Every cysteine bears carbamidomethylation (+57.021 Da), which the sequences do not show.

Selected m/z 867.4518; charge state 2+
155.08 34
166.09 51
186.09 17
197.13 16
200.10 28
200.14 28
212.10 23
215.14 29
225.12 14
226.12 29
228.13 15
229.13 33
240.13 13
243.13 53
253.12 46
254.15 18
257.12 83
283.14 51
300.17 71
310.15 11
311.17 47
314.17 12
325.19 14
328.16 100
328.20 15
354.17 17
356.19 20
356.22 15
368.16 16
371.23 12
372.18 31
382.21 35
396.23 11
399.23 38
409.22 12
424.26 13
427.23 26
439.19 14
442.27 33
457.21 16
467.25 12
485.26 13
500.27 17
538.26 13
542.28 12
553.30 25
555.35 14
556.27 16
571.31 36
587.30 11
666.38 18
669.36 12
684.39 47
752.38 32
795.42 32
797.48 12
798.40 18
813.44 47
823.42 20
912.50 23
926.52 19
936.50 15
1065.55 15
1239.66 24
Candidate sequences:
* AGAGAVEIELAKEIESF: very high, 99%
Modifications: none
Elemental formula: C77H124N18O27
Theoretical neutral mass: 1732.8883 Da
Share of listed intensity explained: 51%
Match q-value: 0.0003
Protein match: T-complex protein 1 subunit theta (cct-8, Q9N358)
Location: 410-426
Observed mass: 1732.889 Da
Order not fixed by the main ion series: A1-A3, K12-E13, I14-E15
Annotation: b5 = 328.16 | b4 = 257.12 | a5 = 300.17 | y1 = 166.09 | y2 = 253.12 | a6 = 399.23 | int. ELAK = 442.27 | a4 = 229.13 | y6 = 752.38 | int. EIE = 372.18 | b3 = 200.10 | b6 = 427.23 | b13 = 1239.66 | y7 = 823.42 | b9 = 798.40 | int. GAG = 186.09 | int. KEIE = 500.27 | int. EIE-H2O = 354.17 | b7 = 556.27 | y9 = 1065.55 | y8 = 936.50 | int. IEL = 356.22 | int. GAV = 228.13 | b7-H2O = 538.26 | int. EIEL = 485.26 | b8 = 669.36 | int. ELA = 314.17 | int. KEI = 371.23 | b6-H2O = 409.22 | b5-H2O = 310.15

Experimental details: Organism: Caenorhabditis elegans. Recorded for this sample: strain: syp-4::ha(ie29); gfp::cosa-1(meIs8); genotype: HA-tagged SYP-4, GFP-tagged COSA-1; material: meiotic nuclei from germline; time: young adult (48 hours after L1); medium: peptone-enriched nematode growth medium with E. coli OP50; treatment: bait: anti-HA antibody (SYP-4::HA); extract: anti-HA immunoprecipitation, in-gel digestion. The digesting enzyme was chymotrypsin.